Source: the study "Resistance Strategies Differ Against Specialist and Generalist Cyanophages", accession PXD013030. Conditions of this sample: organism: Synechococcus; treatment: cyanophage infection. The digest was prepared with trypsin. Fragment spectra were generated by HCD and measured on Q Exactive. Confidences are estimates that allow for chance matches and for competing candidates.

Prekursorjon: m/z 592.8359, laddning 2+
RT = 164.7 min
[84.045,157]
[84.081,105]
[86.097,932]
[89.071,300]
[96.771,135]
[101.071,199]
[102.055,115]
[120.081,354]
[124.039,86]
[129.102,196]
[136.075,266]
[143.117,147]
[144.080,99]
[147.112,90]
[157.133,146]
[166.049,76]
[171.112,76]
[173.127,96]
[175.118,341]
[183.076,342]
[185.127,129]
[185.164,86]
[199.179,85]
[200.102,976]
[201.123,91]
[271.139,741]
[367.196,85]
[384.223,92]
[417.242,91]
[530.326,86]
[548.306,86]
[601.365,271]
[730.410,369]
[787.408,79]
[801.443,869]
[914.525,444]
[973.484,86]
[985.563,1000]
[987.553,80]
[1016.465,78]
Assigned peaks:
m/z 175.118: y1
m/z 417.242: y3
m/z 530.326: y4
m/z 601.365: y5
m/z 730.410: y6
m/z 801.443: y7
m/z 914.525: y8
m/z 985.563: y9
m/z 200.102: b2
m/z 271.139: b3
m/z 384.223: b4
m/z 548.306: y10-H2O²⁺
m/z 183.076: b2-NH3
m/z 367.196: b4-NH3
m/z 157.133: internal AL-CO
m/z 185.127: internal AL
m/z 84.045: Imm-E-H2O
m/z 86.097: Imm-L/I
m/z 101.071: Imm-Q
m/z 102.055: Imm-E
Proposed peptide: AQALAEALLER [very high, 99%]
Modified residues: none
Molecular formula: C51H89N15O17
Bonds covered: 8 of 10
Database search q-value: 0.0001
Neutral mass: 1183.657 Da
Residues whose order the peaks leave open: A1-Q2, L9-E10